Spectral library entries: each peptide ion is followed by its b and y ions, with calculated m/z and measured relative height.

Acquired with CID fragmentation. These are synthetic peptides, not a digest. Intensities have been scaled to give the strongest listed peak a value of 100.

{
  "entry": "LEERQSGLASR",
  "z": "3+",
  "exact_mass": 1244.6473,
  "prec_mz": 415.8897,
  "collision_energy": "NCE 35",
  "mzs": [243.134, 262.151, 328.672, 333.188, 372.177, 400.698, 437.746, 446.272, 457.241, 492.759, 502.268, 566.789, 590.326, 800.390],
  "intensities": [13.0, 3.0, 2.0, 17.0, 5.0, 4.0, 5.0, 5.0, 4.0, 6.0, 100.0, 20.0, 2.0, 2.0],
  "annotation": ["b2", "y2", "b5²⁺", "y3", "b3", "b7²⁺", "y8²⁺", "y4", "b8²⁺", "b9²⁺", "y9²⁺", "y10²⁺", "y6", "b7"]
}

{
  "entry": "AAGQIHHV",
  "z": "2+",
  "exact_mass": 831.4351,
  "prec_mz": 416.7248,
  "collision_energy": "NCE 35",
  "mzs": [143.081, 200.103, 253.148, 255.145, 317.177, 328.162, 345.688, 358.185, 381.206, 392.204, 441.246, 505.288, 578.305, 633.347, 690.368, 715.363, 761.405],
  "intensities": [15.0, 5.0, 2.0, 16.0, 3.0, 18.0, 100.0, 18.0, 46.0, 28.0, 8.0, 33.0, 11.0, 5.0, 51.0, 6.0, 2.0],
  "annotation": ["b2", "b3", "y4²⁺", "y2", "y5²⁺", "b4", "y6²⁺", "b7²⁺", "y7²⁺", "y3", "b5", "y4", "b6", "y5", "y6", "b7", "y7"]
}

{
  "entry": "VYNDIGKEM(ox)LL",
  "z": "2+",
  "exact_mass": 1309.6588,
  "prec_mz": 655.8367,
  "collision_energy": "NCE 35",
  "mzs": [245.186, 263.139, 353.694, 377.182, 392.221, 410.236, 467.749, 492.209, 521.264, 524.771, 533.747, 590.289, 605.293, 606.302, 649.359, 662.314, 706.380, 790.409, 819.464, 919.452, 934.491, 1048.534, 1066.487, 1179.571],
  "intensities": [12.0, 13.0, 2.0, 6.0, 6.0, 2.0, 2.0, 32.0, 5.0, 19.0, 41.0, 87.0, 53.0, 24.0, 7.0, 4.0, 100.0, 7.0, 33.0, 9.0, 13.0, 39.0, 36.0, 5.0],
  "annotation": ["y2", "b2", "y6²⁺", "b3", "y3", "y7²⁺", "y8²⁺", "b4", "y4", "y9²⁺", "b9²⁺", "b10²⁺", "b5", "y10²⁺", "y5", "b6", "y6", "b7", "y7", "b8", "y8", "y9", "b9", "b10"]
}

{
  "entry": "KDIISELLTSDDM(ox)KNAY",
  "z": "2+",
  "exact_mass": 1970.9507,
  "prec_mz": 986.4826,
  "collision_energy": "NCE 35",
  "mzs": [357.213, 367.161, 470.297, 495.256, 530.716, 557.329, 587.258, 642.292, 686.372, 708.322, 739.358, 757.319, 799.456, 803.406, 808.380, 860.427, 864.922, 872.345, 895.946, 912.540, 922.435, 959.378, 1013.588, 1060.425, 1100.620, 1173.509, 1215.647, 1286.593, 1330.674, 1415.636, 1477.709, 1502.668, 1605.804, 1615.752, 1728.836, 1843.863],
  "intensities": [7.5, 1.5, 11.9, 7.5, 1.5, 6.0, 1.5, 25.4, 19.4, 1.5, 4.5, 16.4, 44.8, 6.0, 9.0, 41.8, 10.4, 16.4, 100.0, 89.6, 6.0, 41.8, 38.8, 53.7, 14.9, 32.8, 26.9, 17.9, 38.8, 6.0, 7.5, 17.9, 7.5, 4.5, 6.0, 3.0],
  "annotation": ["b3", "y3", "b4", "y4", "y9²⁺", "b5", "y10²⁺", "y5", "b6", "y12²⁺", "b13²⁺", "y6", "b7", "b14²⁺", "y14²⁺", "b15²⁺", "y15²⁺", "y7", "b16²⁺", "b8", "y16²⁺", "y8", "b9", "y9", "b10", "y10", "b11", "y11", "b12", "y12", "b13", "y13", "b14", "y14", "y15", "y16"]
}

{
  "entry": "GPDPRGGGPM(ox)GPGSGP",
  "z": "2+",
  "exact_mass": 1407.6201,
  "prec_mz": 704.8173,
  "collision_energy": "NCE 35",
  "mzs": [270.108, 396.193, 414.198, 471.220, 523.262, 546.748, 570.267, 575.259, 580.284, 618.775, 627.780, 637.305, 647.286, 694.327, 715.308, 772.329, 829.351, 886.372, 938.415, 995.436, 1139.526, 1149.511, 1236.543],
  "intensities": [2.0, 1.0, 9.0, 11.0, 3.0, 1.0, 100.0, 3.0, 1.0, 23.0, 1.0, 4.0, 23.0, 3.0, 3.0, 3.0, 1.0, 4.0, 14.0, 11.0, 5.0, 2.0, 1.0],
  "annotation": ["b3", "b9²⁺", "y5", "y6", "b5", "b12²⁺", "y13²⁺", "b13²⁺", "b6", "b14²⁺", "y14²⁺", "b7", "b15²⁺", "b8", "y8", "y9", "y10", "y11", "b10", "b11", "y13", "b13", "b14"]
}

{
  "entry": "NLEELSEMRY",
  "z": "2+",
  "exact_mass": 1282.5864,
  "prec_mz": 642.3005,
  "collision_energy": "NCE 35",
  "mzs": [182.081, 228.134, 338.182, 357.177, 469.223, 486.219, 528.737, 551.763, 585.279, 598.265, 599.304, 685.297, 686.336, 798.381, 815.378, 927.424, 946.419, 1056.467, 1102.520],
  "intensities": [2.0, 17.0, 17.0, 21.0, 25.0, 18.0, 8.0, 100.0, 4.0, 17.0, 29.0, 46.0, 17.0, 23.0, 7.0, 25.0, 8.0, 35.0, 13.0],
  "annotation": ["y1", "b2", "y2", "b3", "y3", "b4", "y8²⁺", "b9²⁺", "y9²⁺", "y4", "b5", "y5", "b6", "y6", "b7", "y7", "b8", "y8", "b9"]
}

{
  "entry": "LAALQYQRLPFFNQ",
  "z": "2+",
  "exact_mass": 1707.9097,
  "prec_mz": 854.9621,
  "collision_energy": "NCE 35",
  "mzs": [256.166, 261.119, 369.250, 408.188, 497.308, 555.256, 606.812, 651.372, 652.309, 660.372, 670.841, 724.906, 727.383, 762.902, 765.393, 781.928, 788.430, 798.420, 921.494, 944.531, 1049.553, 1057.615, 1154.668, 1212.616, 1301.736, 1340.675, 1448.805, 1453.759, 1562.848],
  "intensities": [1.0, 4.0, 1.0, 6.0, 2.0, 1.0, 1.0, 3.0, 88.0, 8.0, 2.0, 8.0, 10.0, 3.0, 18.0, 39.0, 7.0, 12.0, 9.0, 19.0, 6.0, 100.0, 2.0, 6.0, 12.0, 3.0, 14.0, 2.0, 4.0],
  "annotation": ["b3", "y2", "b4", "y3", "b5", "y4", "y9²⁺", "b11²⁺", "y5", "b6", "y10²⁺", "b12²⁺", "y11²⁺", "y12²⁺", "y6", "b13²⁺", "b7", "y13²⁺", "y7", "b8", "y8", "b9", "b10", "y9", "b11", "y10", "b12", "y11", "b13"]
}

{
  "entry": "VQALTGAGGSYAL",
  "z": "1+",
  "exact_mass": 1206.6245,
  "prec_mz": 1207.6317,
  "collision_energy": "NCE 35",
  "mzs": [510.256, 513.303, 567.277, 570.325, 638.314, 641.362, 695.336, 698.383, 755.405, 796.384, 842.437, 909.468, 980.505, 1005.500, 1076.537, 1108.563],
  "intensities": [2.1, 2.1, 2.1, 2.1, 5.3, 10.6, 21.3, 7.4, 9.6, 25.5, 17.0, 16.0, 23.4, 61.7, 100.0, 1.1],
  "annotation": ["y5", "b5", "y6", "b6", "y7", "b7", "y8", "b8", "b9", "y9", "b10", "y10", "y11", "b11", "b12", "y12"]
}

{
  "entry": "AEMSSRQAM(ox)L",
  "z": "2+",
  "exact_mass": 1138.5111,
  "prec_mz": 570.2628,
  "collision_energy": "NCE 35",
  "mzs": [201.087, 279.137, 331.650, 332.127, 350.174, 395.679, 404.703, 419.159, 431.198, 470.223, 478.233, 504.716, 506.192, 534.744, 634.334, 662.293, 721.366, 790.351, 808.398, 861.388, 939.439, 1008.424],
  "intensities": [9.0, 17.0, 1.0, 5.0, 6.0, 2.0, 6.0, 3.0, 5.0, 45.0, 7.0, 100.0, 1.0, 2.0, 6.0, 10.0, 12.0, 12.0, 26.0, 34.0, 17.0, 2.0],
  "annotation": ["b2", "y2", "b6²⁺", "b3", "y3", "b7²⁺", "y7²⁺", "b4", "b8²⁺", "y8²⁺", "y4", "b9²⁺", "b5", "y9²⁺", "y5", "b6", "y6", "b7", "y7", "b8", "y8", "b9"]
}

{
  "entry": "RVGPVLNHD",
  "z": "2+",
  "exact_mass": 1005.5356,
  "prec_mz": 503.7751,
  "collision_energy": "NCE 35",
  "mzs": [271.104, 313.198, 368.727, 385.147, 410.251, 425.725, 437.256, 509.319, 622.404, 694.352, 736.446, 751.373, 850.442],
  "intensities": [22.4, 2.6, 2.6, 13.2, 1.3, 2.6, 77.6, 9.2, 34.2, 1.3, 100.0, 3.9, 2.6],
  "annotation": ["y2", "b3", "b7²⁺", "y3", "b4", "y8²⁺", "b8²⁺", "b5", "b6", "y6", "b7", "y7", "y8"]
}

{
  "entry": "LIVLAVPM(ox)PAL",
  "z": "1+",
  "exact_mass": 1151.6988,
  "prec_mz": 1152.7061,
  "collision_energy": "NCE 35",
  "mzs": [510.365, 544.280, 609.433, 643.348, 714.385, 827.470, 853.522, 926.538, 950.574, 1021.611],
  "intensities": [5.0, 100.0, 15.0, 6.0, 4.0, 4.0, 15.0, 3.0, 1.0, 14.0],
  "annotation": ["b5", "y5", "b6", "y6", "y7", "y8", "b8", "y9", "b9", "b10"]
}

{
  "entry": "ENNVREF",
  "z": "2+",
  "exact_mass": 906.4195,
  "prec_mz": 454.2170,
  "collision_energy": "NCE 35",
  "mzs": [166.086, 244.093, 275.653, 295.129, 307.156, 332.674, 358.136, 371.678, 389.696, 451.230, 550.298, 613.305, 664.341, 742.348],
  "intensities": [100.0, 17.4, 4.3, 21.7, 8.7, 13.0, 21.7, 78.3, 8.7, 39.1, 43.5, 17.4, 34.8, 30.4],
  "annotation": ["y1", "b2", "y4²⁺", "y2", "b5²⁺", "y5²⁺", "b3", "b6²⁺", "y6²⁺", "y3", "y4", "b5", "y5", "b6"]
}

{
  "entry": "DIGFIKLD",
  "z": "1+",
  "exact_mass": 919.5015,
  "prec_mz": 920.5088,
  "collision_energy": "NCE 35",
  "mzs": [286.140, 375.224, 433.208, 488.308, 546.292, 674.387, 692.398, 787.471, 805.482],
  "intensities": [4.0, 12.0, 16.0, 5.0, 24.0, 12.0, 8.0, 100.0, 26.0],
  "annotation": ["b3", "y3", "b4", "y4", "b5", "b6", "y6", "b7", "y7"]
}